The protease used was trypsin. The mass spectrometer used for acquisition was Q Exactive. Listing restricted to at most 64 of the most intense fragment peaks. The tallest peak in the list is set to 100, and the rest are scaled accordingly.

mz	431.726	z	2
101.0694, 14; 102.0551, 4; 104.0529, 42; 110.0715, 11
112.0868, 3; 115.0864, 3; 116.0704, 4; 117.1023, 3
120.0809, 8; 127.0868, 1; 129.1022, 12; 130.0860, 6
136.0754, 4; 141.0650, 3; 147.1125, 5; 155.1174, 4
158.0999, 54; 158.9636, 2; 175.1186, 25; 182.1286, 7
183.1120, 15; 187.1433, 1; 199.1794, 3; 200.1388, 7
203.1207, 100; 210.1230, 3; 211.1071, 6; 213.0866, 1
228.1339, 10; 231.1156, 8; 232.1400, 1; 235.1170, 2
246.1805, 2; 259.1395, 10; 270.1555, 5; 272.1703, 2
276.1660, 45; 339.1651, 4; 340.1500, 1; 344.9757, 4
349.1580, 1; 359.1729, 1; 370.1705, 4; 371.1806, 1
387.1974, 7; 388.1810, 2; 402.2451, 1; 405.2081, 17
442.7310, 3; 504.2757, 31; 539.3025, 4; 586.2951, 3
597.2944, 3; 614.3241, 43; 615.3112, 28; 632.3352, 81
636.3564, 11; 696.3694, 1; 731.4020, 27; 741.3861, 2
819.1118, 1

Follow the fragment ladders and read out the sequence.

At charge 2+, a precursor m/z of 431.726 gives a neutral mass of 861.437 Da.

In the y series, reading runs from the C-terminus and begins at water plus a proton (19.018):
y1 175.1186: +156.1008 = R
y2 276.1660: +101.0474 = T
y3 405.2081: +129.0421 = E
y4 504.2757: +99.0676 = V
y5 632.3352: +128.0595 = Q
y6 731.4020: +99.0668 = V
Remaining mass between the last y ion and MH+: 131.04 = M

The b ions, taken from the N-terminus, build up from a proton (1.007):
b2 231.1156: +230.1083 = a gap, perhaps E + T, or M + V
b3 359.1729: +128.0573 = Q

Match = MVQVETR, mass (calc.) = 861.438 Da.

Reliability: near certain, 99%
Peak identities: 101.07 is immonium Q, 102.06 is immonium E, 104.05 is immonium M, 112.09 is immonium R-NH3, 175.12 is y1, 200.14 is int. VQ-CO, 203.12 is a2, 228.13 is int. VQ, 231.12 is b2, 259.14 is y2-NH3, 276.17 is y2, 359.17 is b3, 387.20 is y3-H2O, 388.18 is y3-NH3, 405.21 is y3, 504.28 is y4, 614.32 is y5-H2O, 615.31 is y5-NH3, 632.34 is y5, 731.40 is y6